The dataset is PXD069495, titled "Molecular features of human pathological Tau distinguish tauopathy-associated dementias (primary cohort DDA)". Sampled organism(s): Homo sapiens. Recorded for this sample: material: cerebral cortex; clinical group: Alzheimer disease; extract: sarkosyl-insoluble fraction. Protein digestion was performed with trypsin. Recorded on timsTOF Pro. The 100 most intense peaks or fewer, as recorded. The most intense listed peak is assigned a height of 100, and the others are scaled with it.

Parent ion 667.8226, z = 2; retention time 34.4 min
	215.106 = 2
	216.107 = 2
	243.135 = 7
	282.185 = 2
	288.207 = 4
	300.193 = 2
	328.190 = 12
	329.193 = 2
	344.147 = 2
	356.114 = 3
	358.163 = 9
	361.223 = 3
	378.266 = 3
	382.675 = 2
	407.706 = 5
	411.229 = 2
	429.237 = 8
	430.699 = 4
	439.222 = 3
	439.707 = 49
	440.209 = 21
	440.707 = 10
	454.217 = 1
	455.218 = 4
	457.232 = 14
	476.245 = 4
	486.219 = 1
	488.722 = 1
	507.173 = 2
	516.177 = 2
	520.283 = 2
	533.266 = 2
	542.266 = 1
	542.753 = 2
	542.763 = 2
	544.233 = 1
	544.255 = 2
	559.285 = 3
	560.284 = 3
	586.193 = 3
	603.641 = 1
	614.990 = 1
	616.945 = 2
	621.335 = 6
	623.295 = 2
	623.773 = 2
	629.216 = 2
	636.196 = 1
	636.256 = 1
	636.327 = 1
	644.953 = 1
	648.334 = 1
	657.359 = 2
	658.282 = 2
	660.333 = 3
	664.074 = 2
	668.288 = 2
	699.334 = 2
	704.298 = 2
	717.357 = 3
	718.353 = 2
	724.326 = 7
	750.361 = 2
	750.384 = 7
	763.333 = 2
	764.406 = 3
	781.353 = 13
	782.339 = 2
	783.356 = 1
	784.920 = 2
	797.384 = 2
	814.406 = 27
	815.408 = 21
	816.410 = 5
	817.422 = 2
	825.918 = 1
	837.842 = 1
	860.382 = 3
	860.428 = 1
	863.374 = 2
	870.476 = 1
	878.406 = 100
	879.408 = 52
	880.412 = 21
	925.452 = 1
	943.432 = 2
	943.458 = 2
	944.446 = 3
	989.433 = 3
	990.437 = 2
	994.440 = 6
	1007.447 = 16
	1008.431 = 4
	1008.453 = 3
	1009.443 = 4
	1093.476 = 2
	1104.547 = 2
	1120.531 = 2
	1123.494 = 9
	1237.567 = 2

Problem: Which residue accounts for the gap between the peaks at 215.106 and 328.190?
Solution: The two peaks differ by 113.084; this matches leucine or isoleucine (L/I), residue mass 113.084.

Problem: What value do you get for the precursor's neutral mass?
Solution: Result 1333.631 Da; calc: (m/z − 1.00728) × 2.

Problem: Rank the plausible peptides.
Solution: VDLEPGTM[Oxidation]DSVR
Posterior probability: 99%

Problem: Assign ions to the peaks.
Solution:
mz,ion
878.41,y8
879.41,y8+i
439.71,y8²⁺
814.41,y8-CH4SO
440.21,y8²⁺+i
880.41,y8+2i
815.41,y8-CH4SO+i
1007.45,y9
457.23,b4
781.35,y7
328.19,b3
440.71,y8²⁺+2i
358.16,internal DLE
429.24,a4
243.14,internal LE
724.33,y6
816.41,y8-CH4SO+2i
407.71,y8-CH4SO²⁺
430.70,y8-H2O²⁺
455.22,internal DLEP
476.25,y4
660.33,y6-CH4SO
361.22,y3
717.36,y7-CH4SO
860.38,y8-H2O
1008.45,y9+i
439.22,b4-H2O
989.43,y9-H2O
559.29,y5-CH4SO
329.19,b3+i
300.19,a3
215.11,b2
1120.53,y10
623.30,y5
382.68,y7-NH3²⁺
763.33,y7-H2O
990.44,y9-H2O+i

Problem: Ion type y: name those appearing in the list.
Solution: y3, y4, y5, y6, y7, y8, y9 and y10.